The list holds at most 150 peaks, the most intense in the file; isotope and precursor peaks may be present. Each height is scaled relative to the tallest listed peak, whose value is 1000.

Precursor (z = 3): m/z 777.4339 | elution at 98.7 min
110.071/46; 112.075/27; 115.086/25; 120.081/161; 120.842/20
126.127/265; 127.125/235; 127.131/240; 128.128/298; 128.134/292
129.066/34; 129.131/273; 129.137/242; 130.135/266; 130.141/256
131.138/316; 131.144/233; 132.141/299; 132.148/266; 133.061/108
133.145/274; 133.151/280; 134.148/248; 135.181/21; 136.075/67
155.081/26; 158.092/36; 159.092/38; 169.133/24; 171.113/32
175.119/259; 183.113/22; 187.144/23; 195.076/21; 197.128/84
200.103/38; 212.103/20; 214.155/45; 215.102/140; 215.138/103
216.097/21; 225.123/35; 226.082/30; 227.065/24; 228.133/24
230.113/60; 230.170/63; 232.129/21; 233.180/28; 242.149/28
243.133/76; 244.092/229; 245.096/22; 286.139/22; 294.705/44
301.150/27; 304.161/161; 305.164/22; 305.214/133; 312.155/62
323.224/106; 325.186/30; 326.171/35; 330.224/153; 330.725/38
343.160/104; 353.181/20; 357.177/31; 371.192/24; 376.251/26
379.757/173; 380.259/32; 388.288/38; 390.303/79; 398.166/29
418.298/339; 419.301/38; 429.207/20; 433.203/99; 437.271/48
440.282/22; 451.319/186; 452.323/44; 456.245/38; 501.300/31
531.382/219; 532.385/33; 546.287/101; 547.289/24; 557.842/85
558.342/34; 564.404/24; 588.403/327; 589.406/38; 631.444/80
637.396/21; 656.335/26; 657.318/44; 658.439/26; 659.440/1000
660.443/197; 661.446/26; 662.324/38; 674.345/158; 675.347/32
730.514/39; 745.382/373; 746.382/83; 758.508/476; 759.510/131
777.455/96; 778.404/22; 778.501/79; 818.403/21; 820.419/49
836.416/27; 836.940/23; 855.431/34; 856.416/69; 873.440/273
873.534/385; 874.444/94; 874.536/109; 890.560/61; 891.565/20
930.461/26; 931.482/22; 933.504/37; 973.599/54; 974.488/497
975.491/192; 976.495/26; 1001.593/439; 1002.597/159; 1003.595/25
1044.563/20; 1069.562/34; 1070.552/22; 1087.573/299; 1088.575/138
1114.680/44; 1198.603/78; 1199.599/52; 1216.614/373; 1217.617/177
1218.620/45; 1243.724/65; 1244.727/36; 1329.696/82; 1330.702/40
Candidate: [+304.2071]-IIGAVDQIQ[+0.9840]LTQAQLEER 0.99
Modified residues: a TMTpro tag on the N-terminus and deamidation on Q9
Chemical formula: C95[13C]7H173N25[15N]2O34
Intensity explained: 84%
Backbone bonds with an ion: 17 of 17
Protein: Caveolae-associated protein 1 (CAVIN1, Q6NZI2)
Organism: Homo sapiens
Assignments: 175.119 y1 +R, 304.161 y2 +E, 433.203 y3 +E, 546.287 y4 +L, 674.345 y5 +Q, 745.382 y6 +A, 873.440 y7 +Q, 974.488 y8 +T, 1087.573 y9 +L, 1216.614 y10 +Q[+0.9840], 1329.696 y11 +I, 418.298 b1 +[+304.2071]-I, 531.382 b2 +I, 588.403 b3 +G, 659.440 b4 +A, 758.508 b5 +V, 873.534 b6 +D, 1001.593 b7 +Q, 1114.680 b8 +I, 1243.724 b9 +Q[+0.9840], 158.092 y1-NH3, 656.335 y5-H2O, 657.318 y5-NH3, 855.431 y7-H2O, 856.416 y7-NH3, 1069.562 y9-H2O, 1070.552 y9-NH3, 1198.603 y10-H2O, 390.303 a1, 631.444 a4, 730.514 a5, 973.599 a7, 129.066 int GA, 171.113 int IG, 187.144 int LT-CO, 197.128 int LT-H2O, 200.103 int QA, 212.103 int TQ-H2O, 214.155 int QI-CO, 215.102 int VD, 215.138 int LT, 216.097 int DQ-CO, 228.133 int GAV, 230.113 int TQ, 242.149 int QI, 243.133 int IQ[+0.9840], 244.092 int DQ, 286.139 int AVD, 301.150 int TQA, 343.160 int VDQ, 357.177 int DQI, 371.192 int QIQ[+0.9840], 429.207 int TQAQ, 456.245 int VDQI, 305.214 cleaved tag, 126.127 tag reporter, 127.125 tag reporter, 127.131 tag reporter, 128.128 tag reporter, 128.134 tag reporter, 129.131 tag reporter, 129.137 tag reporter, 130.135 tag reporter, 130.141 tag reporter, 131.138 tag reporter, 131.144 tag reporter, 132.141 tag reporter, 132.148 tag reporter, 133.145 tag reporter, 133.151 tag reporter, 134.148 tag reporter, 245.096 int DQ iso1, 305.164 y2 iso1, 419.301 b1 iso1, 532.385 b2 iso1, 547.289 y4 iso1, 589.406 b3 iso1, 660.443 b4 iso1, 661.446 b4 iso2, 675.347 y5 iso1, 746.382 y6 iso1, 759.510 b5 iso1, 874.444 y7 iso1, 874.536 b6 iso1, 975.491 y8 iso1, 976.495 y8 iso2, 1002.597 b7 iso1, 1003.595 b7 iso2, 1088.575 y9 iso1, 1199.599 y10-H2O iso1, 1217.617 y10 iso1, 1218.620 y10 iso2, 1244.727 b9 iso1, 1330.702 y11 iso1

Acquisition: The biological material was derived from Homo sapiens. The protein sample was treated with trypsin for digestion. Run on Orbitrap Exploris 480, fragmented with HCD.